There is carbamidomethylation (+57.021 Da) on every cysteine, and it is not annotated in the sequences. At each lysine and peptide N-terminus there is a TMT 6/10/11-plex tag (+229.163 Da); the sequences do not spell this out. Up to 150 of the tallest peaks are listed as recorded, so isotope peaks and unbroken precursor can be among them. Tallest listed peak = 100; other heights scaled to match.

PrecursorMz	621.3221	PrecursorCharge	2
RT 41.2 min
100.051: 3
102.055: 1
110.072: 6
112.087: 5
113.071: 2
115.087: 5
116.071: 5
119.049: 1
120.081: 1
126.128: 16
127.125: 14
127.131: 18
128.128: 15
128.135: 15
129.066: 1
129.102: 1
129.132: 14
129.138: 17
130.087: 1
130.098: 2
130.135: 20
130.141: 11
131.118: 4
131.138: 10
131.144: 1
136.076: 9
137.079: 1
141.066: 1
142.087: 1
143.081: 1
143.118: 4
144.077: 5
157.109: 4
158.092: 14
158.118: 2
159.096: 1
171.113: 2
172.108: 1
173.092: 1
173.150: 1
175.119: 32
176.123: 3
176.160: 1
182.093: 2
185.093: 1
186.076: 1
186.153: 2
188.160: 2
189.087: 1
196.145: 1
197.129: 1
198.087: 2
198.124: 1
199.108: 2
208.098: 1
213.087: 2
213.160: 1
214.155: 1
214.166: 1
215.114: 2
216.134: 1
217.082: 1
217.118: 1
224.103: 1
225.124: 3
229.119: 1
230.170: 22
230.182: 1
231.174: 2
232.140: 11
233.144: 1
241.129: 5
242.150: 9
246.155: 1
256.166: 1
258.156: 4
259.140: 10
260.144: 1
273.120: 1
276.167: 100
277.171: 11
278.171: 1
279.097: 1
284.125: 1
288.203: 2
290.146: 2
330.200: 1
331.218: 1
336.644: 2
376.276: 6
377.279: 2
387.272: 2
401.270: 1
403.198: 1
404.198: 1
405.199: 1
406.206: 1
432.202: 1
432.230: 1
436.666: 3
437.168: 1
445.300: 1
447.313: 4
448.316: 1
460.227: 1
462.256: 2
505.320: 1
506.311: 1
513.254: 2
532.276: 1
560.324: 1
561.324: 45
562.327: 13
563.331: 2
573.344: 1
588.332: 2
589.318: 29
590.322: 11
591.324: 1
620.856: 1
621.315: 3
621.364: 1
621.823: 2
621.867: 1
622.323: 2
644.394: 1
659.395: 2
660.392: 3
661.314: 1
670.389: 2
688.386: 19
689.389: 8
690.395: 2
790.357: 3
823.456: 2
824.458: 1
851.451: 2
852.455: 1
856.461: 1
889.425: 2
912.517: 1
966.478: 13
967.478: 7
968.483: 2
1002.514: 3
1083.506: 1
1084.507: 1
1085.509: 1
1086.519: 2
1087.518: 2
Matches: {"D(-18.01)YVVYDTR": "85%"}
Calculated mass: 1240.6291 Da; Error: +0.4 ppm; Backbone bonds with an ion: 5 of 7; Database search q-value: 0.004; Neutral mass: 1240.630 Da; Stretches of unproven order: D1-V3
Assigned peaks:
y1	175.119
y2	276.167
b3	589.318
b4	688.386
b5	851.451
b6	966.478
y1-H2O	157.109
y1-NH3	158.092
y2-H2O	258.156
y2-NH3	259.140
a2	462.256
a3	561.324
a4	660.392
a5	823.456
internal DT-CO	189.087
internal DT	217.082
internal YD	279.097
immonium R-NH3	112.087
immonium Y	136.076
cleaved tag	230.170
tag reporter	126.128
tag reporter	127.125
tag reporter	127.131
tag reporter	128.128
tag reporter	128.135
tag reporter	129.132
tag reporter	129.138
tag reporter	130.135
tag reporter	130.141
tag reporter	131.138
tag reporter	131.144
immonium Y 13C	137.079
y1-NH3 13C	159.096
y1 13C	176.123
cleaved tag 13C	231.174
y2-NH3 13C	260.144
y2 13C	277.171
y2 13C2	278.171
a3 13C	562.327
a3 13C2	563.331
b3 13C	590.322
b3 13C2	591.324
b4 13C	689.389
b4 13C2	690.395
a5 13C	824.458
b5 13C	852.455
b6 13C	967.478
b6 13C2	968.483

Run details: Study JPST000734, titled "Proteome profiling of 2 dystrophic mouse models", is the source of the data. The sample analysed here came from Mus musculus. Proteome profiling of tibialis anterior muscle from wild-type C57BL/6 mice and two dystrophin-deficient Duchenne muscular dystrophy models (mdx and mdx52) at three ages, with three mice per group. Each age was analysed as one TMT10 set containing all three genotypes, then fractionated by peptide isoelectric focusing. Recorded for this sample: strain: C57BL/6 background; material: tibialis anterior muscle; health: mixed: healthy and Duchenne muscular dystrophy models; time: 80 weeks of age; multiplexed genotypes: wild type, mdx, mdx52 (3 mice each); fraction: IEF fraction 20. Proteolysis was carried out with trypsin. Acquisition: HCD on Q Exactive.